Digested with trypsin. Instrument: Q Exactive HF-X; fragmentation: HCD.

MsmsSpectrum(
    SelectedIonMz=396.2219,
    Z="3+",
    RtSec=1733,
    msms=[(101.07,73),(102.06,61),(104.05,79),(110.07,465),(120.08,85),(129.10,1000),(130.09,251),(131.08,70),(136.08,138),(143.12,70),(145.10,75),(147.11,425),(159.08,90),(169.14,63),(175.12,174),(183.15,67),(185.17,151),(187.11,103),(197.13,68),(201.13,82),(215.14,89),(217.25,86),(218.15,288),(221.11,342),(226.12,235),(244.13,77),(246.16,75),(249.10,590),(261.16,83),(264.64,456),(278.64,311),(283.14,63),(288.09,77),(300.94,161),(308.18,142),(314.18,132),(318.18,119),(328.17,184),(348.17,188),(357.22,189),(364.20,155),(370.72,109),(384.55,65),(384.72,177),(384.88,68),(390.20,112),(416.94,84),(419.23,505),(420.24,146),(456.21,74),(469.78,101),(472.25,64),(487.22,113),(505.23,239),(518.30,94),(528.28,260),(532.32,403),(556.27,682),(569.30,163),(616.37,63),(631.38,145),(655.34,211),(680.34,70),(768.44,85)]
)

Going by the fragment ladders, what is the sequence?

Precursor neutral mass is 1185.644 Da (m/z 396.2219, charge state 3+).

y-ion series, C-terminus onward, starting at 19.018 (water plus a proton):
y1 147.11: +128.09 = K
y2 261.16: +114.05 = N
y3 318.18: +57.02 = G
y4 419.23: +101.05 = T
y5 532.32: +113.09 = L/I
y6 631.38: +99.06 = V
y7 768.44: +137.06 = H
Gap between the last y ion and the whole peptide (MH+): 418.21 = a gap of unknown composition

b ions read from the N-terminal end; the starting point is a proton (1.007):
b2 249.10: +248.09 = a gap, perhaps M(+15.99) + T
b3 348.17: +99.07 = V
b5 556.27: +208.10 = a gap, perhaps A + H
b6 655.34: +99.07 = V

b 348.17 plus y 768.44 differs from the neutral mass plus two protons by 71.05 = A

That gives [248.09]VAHVLTGNK; these steps do not settle the rest. I and L are not distinguished.

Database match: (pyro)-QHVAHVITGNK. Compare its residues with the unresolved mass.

(pyro)-QH accounts for the 248.09 gap (calc. 248.091).
Total: 1185.625 Da calculated, 1185.644 Da from the precursor.

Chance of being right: 0.99
Assignments: immonium Q = 101.07; immonium H = 110.07; y1-H2O = 129.10; y1-NH3 = 130.09; y2^2 = 131.08; y1 = 147.11; internal TG = 159.08; internal IT-H2O = 197.13; internal IT = 215.14; a2 = 221.11; y2-NH3 = 244.13; b2 = 249.10; y2 = 261.16; b5^2 = 278.64; internal HVA = 308.18; y3 = 318.18; b6^2 = 328.17; b3 = 348.17; y7^2 = 384.72; y4 = 419.23; y9^2 = 469.78; a5 = 528.28; y5 = 532.32; b5 = 556.27; y6 = 631.38; b6 = 655.34; y7 = 768.44